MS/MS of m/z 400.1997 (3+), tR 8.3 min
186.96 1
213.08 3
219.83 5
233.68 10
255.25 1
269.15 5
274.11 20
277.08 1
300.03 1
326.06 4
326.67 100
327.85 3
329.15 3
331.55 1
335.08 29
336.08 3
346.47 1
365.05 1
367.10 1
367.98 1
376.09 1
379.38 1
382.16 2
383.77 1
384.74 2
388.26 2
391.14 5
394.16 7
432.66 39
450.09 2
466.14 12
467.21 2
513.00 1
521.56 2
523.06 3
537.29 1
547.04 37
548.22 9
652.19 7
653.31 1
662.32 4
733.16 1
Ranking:
1. (tmt)-VHADPDC(cam)R, probability 0.99
Modifications: a TMT 6/10/11-plex tag on the N-terminus and carbamidomethylation on C7
Elemental formula: C46[13C]4H80N15[15N]O16S
Monoisotopic mass: 1197.5763 Da
Error: +0.8 ppm
Cleavages seen: 5 of 7
Fragment matches: b2++ (233.68), b3++ (269.15), y4++ (274.11), b4++ (326.67), b1 (329.15), y2 (335.08), precursor-H2O+++ (394.16), b6++ (432.66), b2 (466.14), b2 M+1 (467.21), y4 (547.04), y4 M+1 (548.22), b4 (652.19), b4 M+1 (653.31), y5 (662.32)

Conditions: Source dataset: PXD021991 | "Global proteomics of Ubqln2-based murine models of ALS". Organisms in this study: Homo sapiens and Mus musculus. Conditions of this sample: material: hippocampus; tmt channels: Ubqln2 knockout and wild type littermates mixed; method: TMT10-plex SPS-MS3, Orbitrap Fusion; fraction: 7. Digestion of the proteins employed trypsin. Fragmented using CID. Expect fragment mass errors of up to 0.5 m/z.